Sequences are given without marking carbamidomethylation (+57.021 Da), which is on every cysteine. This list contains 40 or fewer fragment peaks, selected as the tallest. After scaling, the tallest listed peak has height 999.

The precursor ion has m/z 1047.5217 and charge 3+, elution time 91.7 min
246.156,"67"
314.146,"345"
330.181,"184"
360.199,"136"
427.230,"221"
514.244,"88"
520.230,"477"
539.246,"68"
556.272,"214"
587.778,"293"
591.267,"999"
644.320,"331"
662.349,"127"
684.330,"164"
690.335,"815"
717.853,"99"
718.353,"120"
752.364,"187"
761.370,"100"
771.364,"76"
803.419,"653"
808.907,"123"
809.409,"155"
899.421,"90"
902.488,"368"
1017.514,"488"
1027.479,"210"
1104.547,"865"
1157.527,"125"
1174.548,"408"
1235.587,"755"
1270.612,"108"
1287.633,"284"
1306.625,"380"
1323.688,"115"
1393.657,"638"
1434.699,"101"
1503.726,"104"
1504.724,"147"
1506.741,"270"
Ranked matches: {"NAQLEQSQQFIFSLLSAMSDVLVACNAR": "99%"}
Mods: only the fixed ones; Molecular formula: C135H218N38O44S2; Intensity explained: 83%; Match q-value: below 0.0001; Source protein: histidine kinase (hoxJ, Q7WXU0); Residues: 58-85; Organism: Cupriavidus necator; Precursor neutral mass: 3139.543 Da
Labelled peaks:
y5 591.267
y10 1104.547
y6 690.335
y11 1235.587
y7 803.419
y13 1393.657
y9 1017.514
y4 520.230
b10 1174.548
y12 1306.625
y8 902.488
b3 314.146
b11 1287.633
y14 1506.741
b4 427.230
b5 556.272
b9 1027.479
b6 684.330
b13-H2O 13C 1504.724
y3 360.199
b10-NH3 1157.527
b11-NH3 1270.612
b13-H2O 1503.726
b12 1434.699
b8 899.421
b7 771.364
b5-NH3 539.246
y2 246.156

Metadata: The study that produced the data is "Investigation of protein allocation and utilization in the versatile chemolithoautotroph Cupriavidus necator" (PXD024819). Sampled organism(s): Cupriavidus necator H16. Recorded for this sample: strain: H16 (DSM 428); genome: GCA_000009285.2; material: whole cells; setting: chemostat steady state; medium: minimal medium, ammonium limitation (fructose carbon source); dilution rate: 0.20 per hour. The peptides result from digestion with trypsin. Spectra were recorded on Q Exactive HF using HCD fragmentation.